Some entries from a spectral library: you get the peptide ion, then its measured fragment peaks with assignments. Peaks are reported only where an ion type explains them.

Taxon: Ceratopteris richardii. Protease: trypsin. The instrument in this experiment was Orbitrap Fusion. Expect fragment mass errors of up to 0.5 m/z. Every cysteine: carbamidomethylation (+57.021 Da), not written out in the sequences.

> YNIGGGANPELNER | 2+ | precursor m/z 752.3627
278.09	25	b_2
448.10	13	b_4
531.34	22	y_4
614.25	72	y_12++
616.25	28	b_7-NH3
660.29	9	y_5
742.93	76	prec-H2O++
757.30	15	y_6
942.40	32	y_8
943.41	11	y_8 isotope
999.48	43	y_9
1086.51	10	b_11
1095.48	11	y_11-H2O
1113.40	100	y_11
1114.44	22	y_11 isotope
1226.55	18	y_12
Reliability: 0.99

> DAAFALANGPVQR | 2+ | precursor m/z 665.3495
303.08	8	y_2
405.11	9	b_4
476.21	14	b_5
499.23	79	y_4
500.35	16	y_4 isotope
556.26	51	y_5
557.31	6	y_5 isotope
589.28	45	b_6
590.33	10	b_6 isotope
608.27	100	y_12++
653.37	7	y_6-NH3
656.51	84	prec-H2O++
741.33	45	y_7
742.40	10	y_7 isotope
756.36	7	b_8-H2O
757.35	14	b_8-NH3
774.39	15	b_8
775.38	7	b_8 isotope
814.28	9	b_9-NH3
831.32	59	b_9
832.36	16	b_9 isotope
854.41	23	y_8
855.42	6	y_8 isotope
910.36	10	b_10-H2O
925.42	15	y_9
1010.50	9	b_11-NH3
1155.55	9	b_12
Reliability: 0.99

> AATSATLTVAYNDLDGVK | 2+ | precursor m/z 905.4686
384.31	19	b_5-H2O
418.35	15	y_4
760.38	24	y_7
869.54	28	b_10-H2O
887.26	98	b_10
896.69	50	prec-H2O++
923.43	34	y_8
924.45	16	y_8 isotope
994.48	100	y_9
995.54	42	y_9 isotope
1050.57	22	b_11
1051.66	16	b_11 isotope
1093.55	58	y_10
1194.77	55	y_11
1195.69	29	y_11 isotope
1307.74	24	y_12
Reliability: 0.99

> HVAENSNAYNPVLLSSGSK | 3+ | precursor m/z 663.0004
412.35	34	b_8++
444.37	76	y_9++
465.22	37	y_5
466.35	12	y_5 isotope
493.98	52	b_9++
550.91	56	b_10++
578.26	39	y_6
579.30	14	y_6 isotope
583.10	24	y_11++
649.05	30	b_12++
691.41	11	y_7
705.66	19	b_13++
735.31	11	b_7-NH3
752.26	10	b_7
762.31	74	b_14++
823.27	49	b_8
824.46	33	b_8 isotope
887.51	100	y_9
888.55	66	y_9 isotope
986.44	20	b_9
987.45	14	b_9 isotope
1001.66	36	y_10
1100.43	18	b_10
1101.44	14	b_10 isotope
1164.46	12	y_11
Reliability: 0.99